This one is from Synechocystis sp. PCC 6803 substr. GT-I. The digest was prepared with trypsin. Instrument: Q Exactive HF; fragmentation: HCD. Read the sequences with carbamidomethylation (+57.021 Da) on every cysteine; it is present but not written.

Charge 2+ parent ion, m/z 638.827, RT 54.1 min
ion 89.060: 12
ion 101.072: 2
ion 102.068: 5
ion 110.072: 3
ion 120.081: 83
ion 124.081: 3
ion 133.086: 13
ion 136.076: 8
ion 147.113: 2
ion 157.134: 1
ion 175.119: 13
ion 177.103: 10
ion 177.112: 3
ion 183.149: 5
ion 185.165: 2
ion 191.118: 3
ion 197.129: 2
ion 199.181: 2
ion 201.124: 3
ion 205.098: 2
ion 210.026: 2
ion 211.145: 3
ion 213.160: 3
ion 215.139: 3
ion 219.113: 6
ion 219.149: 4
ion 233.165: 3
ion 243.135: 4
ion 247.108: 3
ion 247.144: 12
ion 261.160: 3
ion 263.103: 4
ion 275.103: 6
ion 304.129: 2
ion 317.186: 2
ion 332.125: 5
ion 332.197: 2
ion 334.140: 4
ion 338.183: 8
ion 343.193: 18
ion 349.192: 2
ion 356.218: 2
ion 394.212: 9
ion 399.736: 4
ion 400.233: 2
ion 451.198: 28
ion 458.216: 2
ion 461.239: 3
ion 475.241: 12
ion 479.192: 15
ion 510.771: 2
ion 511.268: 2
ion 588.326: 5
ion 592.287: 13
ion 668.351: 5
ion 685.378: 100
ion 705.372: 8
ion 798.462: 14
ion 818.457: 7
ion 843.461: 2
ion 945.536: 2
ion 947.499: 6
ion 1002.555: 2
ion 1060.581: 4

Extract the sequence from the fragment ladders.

Precursor m/z 638.827, charge 2+, neutral mass 1275.639 Da.

y ions, from the C-terminus, starting at water plus a proton (19.018):
y1 175.119: +156.101 = R
y2 338.183: +163.064 = Y
y3 475.241: +137.058 = H
y4 588.326: +113.085 = L/I
y5 685.378: +97.052 = P
y6 798.462: +113.084 = L/I
y7 945.536: +147.074 = F
y8 1002.555: +57.019 = G
MH+ minus the last y ion: 274.09 = possibly C(+57.02) + N (order not shown)

Stepping through the b ions from the N-terminus, beginning from a proton (1.007):
b(n) 275.103: +274.096 = residues not identified by this step
b(n) 332.125: +57.022 = G
b(n) 479.192: +147.067 = F

Result: [274.096 Da]GFLPLHYR, incomplete where a mass is shown. I and L are not distinguished.

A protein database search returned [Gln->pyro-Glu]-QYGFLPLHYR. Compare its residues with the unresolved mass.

Gap 274.096 -> [Gln->pyro-Glu]-QY (274.095)
Calculated mass 1275.640 Da; observed 1275.639 Da.

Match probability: 0.99
Fragment annotation: 101.072: Imm-Q, 110.072: Imm-H, 120.081: Imm-F, 136.076: Imm-Y, 175.119: y1, 177.103: int. GF-CO, 183.149: int. LP-CO, 205.098: int. GF, 211.145: int. LP, 233.165: int. FL-CO, 247.108: a2, 261.160: int. FL, 275.103: b2, 304.129: a3, 332.125: b3, 338.183: y2, 343.193: y5^2, 399.736: y6^2, 451.198: a4, 458.216: y3-NH3, 461.239: b8-H2O^2, 475.241: y3, 479.192: b4, 511.268: int. PLHY, 588.326: y4, 668.351: y5-NH3, 685.378: y5, 798.462: y6, 945.536: y7, 1002.555: y8